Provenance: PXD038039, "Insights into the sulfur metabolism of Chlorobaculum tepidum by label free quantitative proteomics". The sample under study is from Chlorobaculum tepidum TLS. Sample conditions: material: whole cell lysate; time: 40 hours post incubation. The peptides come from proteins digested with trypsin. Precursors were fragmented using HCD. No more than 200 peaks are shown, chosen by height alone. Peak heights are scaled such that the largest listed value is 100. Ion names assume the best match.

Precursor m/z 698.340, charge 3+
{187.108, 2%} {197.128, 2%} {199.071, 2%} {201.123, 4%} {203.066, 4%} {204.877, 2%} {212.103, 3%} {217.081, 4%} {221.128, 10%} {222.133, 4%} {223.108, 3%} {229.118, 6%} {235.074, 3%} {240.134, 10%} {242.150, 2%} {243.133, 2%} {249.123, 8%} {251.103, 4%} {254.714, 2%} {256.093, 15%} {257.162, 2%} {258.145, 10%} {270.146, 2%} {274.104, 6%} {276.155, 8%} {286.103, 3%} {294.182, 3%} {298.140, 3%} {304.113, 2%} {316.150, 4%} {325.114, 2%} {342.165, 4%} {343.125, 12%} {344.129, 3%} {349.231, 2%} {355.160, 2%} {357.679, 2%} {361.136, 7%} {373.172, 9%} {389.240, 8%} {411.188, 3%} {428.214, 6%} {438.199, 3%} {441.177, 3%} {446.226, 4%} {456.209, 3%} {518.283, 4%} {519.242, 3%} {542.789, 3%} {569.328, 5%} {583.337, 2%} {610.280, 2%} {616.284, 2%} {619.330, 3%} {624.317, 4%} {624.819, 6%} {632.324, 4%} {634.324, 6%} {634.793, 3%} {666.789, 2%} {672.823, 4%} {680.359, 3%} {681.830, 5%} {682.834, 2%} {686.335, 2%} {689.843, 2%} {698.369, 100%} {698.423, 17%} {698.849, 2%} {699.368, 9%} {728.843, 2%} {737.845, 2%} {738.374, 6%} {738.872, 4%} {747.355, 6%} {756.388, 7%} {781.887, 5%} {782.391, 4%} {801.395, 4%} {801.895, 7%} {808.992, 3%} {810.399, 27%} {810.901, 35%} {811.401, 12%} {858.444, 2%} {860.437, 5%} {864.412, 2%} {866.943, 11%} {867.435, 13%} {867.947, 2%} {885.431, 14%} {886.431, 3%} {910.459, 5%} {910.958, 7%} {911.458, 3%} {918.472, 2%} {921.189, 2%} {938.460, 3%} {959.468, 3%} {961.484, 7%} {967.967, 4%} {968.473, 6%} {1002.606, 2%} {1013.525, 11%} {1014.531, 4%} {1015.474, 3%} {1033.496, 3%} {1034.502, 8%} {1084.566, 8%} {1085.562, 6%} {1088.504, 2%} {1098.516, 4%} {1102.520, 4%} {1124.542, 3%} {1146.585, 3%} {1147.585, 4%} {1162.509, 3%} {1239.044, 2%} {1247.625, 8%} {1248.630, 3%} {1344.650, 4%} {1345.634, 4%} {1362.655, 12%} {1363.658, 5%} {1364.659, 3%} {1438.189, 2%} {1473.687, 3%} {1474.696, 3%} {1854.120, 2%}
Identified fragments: 276.155 is y2; 389.240 is y3; 518.283 is y4; 619.330 is y5; 756.388 is y6; 885.431 is y7; 1013.525 is y8; 1084.566 is y9; 542.789 is y9²⁺; 1247.625 is y10; 624.317 is y10²⁺; 1362.655 is y11; 681.830 is y11²⁺; 738.374 is y12²⁺; 781.887 is y13²⁺; 810.399 is y14²⁺; 866.943 is y15²⁺; 910.459 is y16²⁺; 967.967 is y17²⁺; 274.104 is b3; 361.136 is b4; 737.845 is b14²⁺; 258.145 is y2-H2O; 1344.650 is y11-H2O; 1345.634 is y11-NH3; 672.823 is y11-H2O²⁺; 801.395 is y14-H2O²⁺; 256.093 is b3-H2O; 343.125 is b4-H2O; 456.209 is b5-H2O; 728.843 is b14-H2O²⁺; 199.071 is internal TD-H2O; 201.123 is internal SI; 203.066 is internal DS; 217.081 is internal TD; 229.118 is internal ID; 243.133 is internal EL; 286.103 is internal TDS-H2O; 298.140 is internal DSI-H2O; 304.113 is internal TDS; 316.150 is internal DSI; 373.172 is internal DSIG; 344.129 is b4-H2O isotope; 738.872 is y12²⁺ isotope; 782.391 is y13²⁺ isotope; 801.895 is y14-H2O²⁺ isotope; 810.901 is y14²⁺ isotope; 811.401 is y14²⁺ 2nd isotope; 886.431 is y7 isotope; 910.958 is y16²⁺ isotope; 911.458 is y16²⁺ 2nd isotope; 968.473 is y17²⁺ isotope; 1014.531 is y8 isotope; 1085.562 is y9 isotope; 1248.630 is y10 isotope; 1363.658 is y11 isotope; 1364.659 is y11 2nd isotope
Suggested sequence: GTDSIGSIDYAKEHTELEK - 0.99
Calculated mass: 2091.9960 Da
Intensity explained: 50%
Taxon: Chlorobaculum tepidum
Observed mass: 2091.998 Da
Residues the ladder does not order: G1-T2, E18-K19
Further peaks fit a co-eluting peptide: GTDYTLDIDQEK [z=2] - 519.242 is y4; 632.324 is y5; 747.355 is y6; 860.437 is y7; 961.484 is y8; 1124.542 is y9